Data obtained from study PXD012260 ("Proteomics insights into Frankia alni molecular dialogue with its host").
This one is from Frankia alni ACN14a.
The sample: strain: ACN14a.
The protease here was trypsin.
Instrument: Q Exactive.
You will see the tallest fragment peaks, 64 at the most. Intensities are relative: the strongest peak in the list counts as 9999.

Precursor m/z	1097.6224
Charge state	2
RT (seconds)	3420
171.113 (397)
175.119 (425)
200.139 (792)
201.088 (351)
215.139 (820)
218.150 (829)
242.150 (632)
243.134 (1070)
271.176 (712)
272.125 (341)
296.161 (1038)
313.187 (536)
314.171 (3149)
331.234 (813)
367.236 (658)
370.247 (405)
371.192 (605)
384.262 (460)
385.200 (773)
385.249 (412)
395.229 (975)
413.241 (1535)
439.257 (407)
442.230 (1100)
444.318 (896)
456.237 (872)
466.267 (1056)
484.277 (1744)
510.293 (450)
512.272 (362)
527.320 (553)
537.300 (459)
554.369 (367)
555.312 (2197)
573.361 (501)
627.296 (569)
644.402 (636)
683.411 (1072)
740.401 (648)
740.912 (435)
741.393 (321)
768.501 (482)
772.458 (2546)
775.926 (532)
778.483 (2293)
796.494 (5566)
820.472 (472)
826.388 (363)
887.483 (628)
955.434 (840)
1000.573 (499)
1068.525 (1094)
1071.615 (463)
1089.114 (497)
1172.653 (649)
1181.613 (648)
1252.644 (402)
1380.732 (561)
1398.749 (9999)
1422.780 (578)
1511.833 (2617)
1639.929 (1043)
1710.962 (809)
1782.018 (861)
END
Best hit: EIAVAAKLPETALDGAAELLAK, 99%
Modified residues: none; Formula: C98H168N24O32; Monoisotopic mass: 2193.2256 Da; Share of listed intensity explained: 85%; Cleavages seen: 18 of 21; Source protein: Succinate--CoA ligase [ADP-forming] subunit beta (sucC, Q0RRK0); Protein positions: 171-192; Taxon: Frankia alni
Explained peaks:
AV internal 171.113
y2-H2O 200.139
AE internal 201.088
a2 215.139
y2 218.150
AVA internal 242.150
b2 243.134
AAK internal 271.176
AAE internal 272.125
b3-H2O 296.161
AVAA internal 313.187
b3 314.171
y3 331.234
VAAK internal 370.247
AAKL internal 384.262
b4-H2O 395.229
b4 413.241
y4 444.318
b5-H2O 466.267
b5 484.277
PETAL internal 512.272
a6 527.320
b6-H2O 537.300
b6 555.312
y5 573.361
PETALD internal 627.296
y6 644.402
b7 683.411
b15++ 740.401
a8 768.501
y8 772.458
b16++ 775.926
b8-H2O 778.483
b8 796.494
y16++ 820.472
y9 887.483
y10 1000.573
y11 1071.615
p-NH3++ 1089.114
y12 1172.653
y14-H2O 1380.732
y14 1398.749
b14 1422.780
y15 1511.833
y16 1639.929
y17 1710.962
y18 1782.018